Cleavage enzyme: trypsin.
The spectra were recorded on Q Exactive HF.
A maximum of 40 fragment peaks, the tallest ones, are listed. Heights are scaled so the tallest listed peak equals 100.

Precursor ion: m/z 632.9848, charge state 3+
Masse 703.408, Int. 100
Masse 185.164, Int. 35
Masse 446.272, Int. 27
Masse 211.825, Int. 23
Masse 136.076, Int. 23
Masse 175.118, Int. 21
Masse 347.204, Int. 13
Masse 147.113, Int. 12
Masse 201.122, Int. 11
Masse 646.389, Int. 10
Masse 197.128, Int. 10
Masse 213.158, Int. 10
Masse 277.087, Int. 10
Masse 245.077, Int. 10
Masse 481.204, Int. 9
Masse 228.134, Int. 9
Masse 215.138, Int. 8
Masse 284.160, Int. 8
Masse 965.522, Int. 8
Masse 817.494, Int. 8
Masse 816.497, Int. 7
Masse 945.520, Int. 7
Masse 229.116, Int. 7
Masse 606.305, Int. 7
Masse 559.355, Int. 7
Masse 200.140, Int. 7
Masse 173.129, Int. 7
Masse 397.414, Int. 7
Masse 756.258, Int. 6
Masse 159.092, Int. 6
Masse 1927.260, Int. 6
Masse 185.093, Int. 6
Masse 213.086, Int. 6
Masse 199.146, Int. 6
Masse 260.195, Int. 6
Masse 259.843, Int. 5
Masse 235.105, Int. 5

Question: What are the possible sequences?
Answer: LVDENSFM[Oxidation]EIGSLVTAR (0.99)

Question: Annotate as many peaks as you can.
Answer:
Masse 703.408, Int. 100 [y7]
Masse 185.164, Int. 35 [a2]
Masse 446.272, Int. 27 [y4]
Masse 211.825, Int. 23 [unassigned]
Masse 136.076, Int. 23 [unassigned]
Masse 175.118, Int. 21 [y1]
Masse 347.204, Int. 13 [y3]
Masse 147.113, Int. 12 [unassigned]
Masse 201.122, Int. 11 [int(SL)]
Masse 646.389, Int. 10 [y6]
Masse 197.128, Int. 10 [unassigned]
Masse 213.158, Int. 10 [b2]
Masse 277.087, Int. 10 [int(M[Oxidation]E)]
Masse 245.077, Int. 10 [int(DE)]
Masse 481.204, Int. 9 [unassigned]
Masse 228.134, Int. 9 [unassigned]
Masse 215.138, Int. 8 [unassigned]
Masse 284.160, Int. 8 [unassigned]
Masse 965.522, Int. 8 [unassigned]
Masse 817.494, Int. 8 [y8 isotope]
Masse 816.497, Int. 7 [y8]
Masse 945.520, Int. 7 [unassigned]
Masse 229.116, Int. 7 [unassigned]
Masse 606.305, Int. 7 [unassigned]
Masse 559.355, Int. 7 [y5]
Masse 200.140, Int. 7 [unassigned]
Masse 173.129, Int. 7 [int(SL-CO)]
Masse 397.414, Int. 7 [unassigned]
Masse 756.258, Int. 6 [unassigned]
Masse 159.092, Int. 6 [unassigned]
Masse 1927.260, Int. 6 [unassigned]
Masse 185.093, Int. 6 [unassigned]
Masse 213.086, Int. 6 [unassigned]
Masse 199.146, Int. 6 [unassigned]
Masse 260.195, Int. 6 [unassigned]
Masse 259.843, Int. 5 [unassigned]
Masse 235.105, Int. 5 [int(SF)]

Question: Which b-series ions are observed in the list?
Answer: b2.

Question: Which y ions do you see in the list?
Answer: y1, y3, y4, y5, y6, y7 and y8.

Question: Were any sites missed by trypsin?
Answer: Missed cleavages: none.

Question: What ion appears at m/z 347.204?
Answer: m/z 347.204 is due to y3, that is, the last 3 residues (TAR), charge 1+.